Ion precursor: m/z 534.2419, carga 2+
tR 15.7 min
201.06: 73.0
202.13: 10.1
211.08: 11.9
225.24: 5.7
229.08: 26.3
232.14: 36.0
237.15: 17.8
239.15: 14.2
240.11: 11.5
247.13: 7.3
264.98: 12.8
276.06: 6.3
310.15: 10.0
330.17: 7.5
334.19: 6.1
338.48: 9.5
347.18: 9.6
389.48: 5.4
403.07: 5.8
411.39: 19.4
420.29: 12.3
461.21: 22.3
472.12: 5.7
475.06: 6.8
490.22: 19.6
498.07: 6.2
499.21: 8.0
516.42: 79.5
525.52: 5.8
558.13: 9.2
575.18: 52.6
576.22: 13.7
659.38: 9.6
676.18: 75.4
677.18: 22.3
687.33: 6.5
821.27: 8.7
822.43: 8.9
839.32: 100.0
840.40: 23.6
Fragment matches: 232.14: y2 +GR, 347.18: y3 +D, 461.21: y4 +N, 575.18: y5 +N, 676.18: y6 +T, 839.32: y7 +Y, 420.29: y7++, 229.08: b2 +EV, 821.27: y7-H2O, 211.08: b2-H2O, 475.06: b4-H2O, 201.06: a2, 576.22: y5 iso1, 677.18: y6 iso1, 840.40: y7 iso1
Proposed peptide: EVYTNNDGR
Posterior probability: 99%
PTMs: none
Chemical formula: C43H66N14O18
Theoretical neutral mass: 1066.4680 Da
Mass error: +1.2 ppm
Share of listed intensity explained: 62%
Bond coverage: 6 of 8
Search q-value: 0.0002
Organism: Bacillus subtilis
Stretches of unproven order: E1-V2, G8-R9

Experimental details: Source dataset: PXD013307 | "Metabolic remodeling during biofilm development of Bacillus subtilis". The sample derives from Bacillus subtilis subsp. subtilis NCIB 3610 = ATCC 6051 = DSM 10. Conditions of this sample: strain: NCIB 3610; material: pellicle biofilm cells; time: 32 h. The digestion used trypsin. How were the ions fragmented? By HCD. Fragment masses are of low resolution, good to about 0.5 m/z.